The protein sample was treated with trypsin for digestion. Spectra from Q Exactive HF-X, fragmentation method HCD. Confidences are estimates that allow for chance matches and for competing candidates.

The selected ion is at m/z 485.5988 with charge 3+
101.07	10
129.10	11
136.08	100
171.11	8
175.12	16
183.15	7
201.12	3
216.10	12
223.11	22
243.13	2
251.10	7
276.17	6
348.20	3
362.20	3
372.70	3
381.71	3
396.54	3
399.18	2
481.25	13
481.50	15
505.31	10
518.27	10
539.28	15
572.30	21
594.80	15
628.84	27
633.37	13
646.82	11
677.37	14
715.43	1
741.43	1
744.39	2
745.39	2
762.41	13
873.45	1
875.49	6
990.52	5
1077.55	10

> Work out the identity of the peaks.
175.12 -> y1, 518.27 -> y4, 873.45 -> y7, 572.30 -> y9²⁺, 628.84 -> y10²⁺, 677.37 -> y11²⁺, 171.11 -> a2, 101.07 -> Imm-Q

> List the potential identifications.
  TPINRNQLTQNR - 0.99
Likely interfering peptide: YSQSDLEQTKTR (3+, m/z 485.91): 251.10 -> b2, 276.17 -> y2, 505.31 -> y4, 633.37 -> y5, 762.41 -> y6, 875.49 -> y7, 990.52 -> y8, 1077.55 -> y9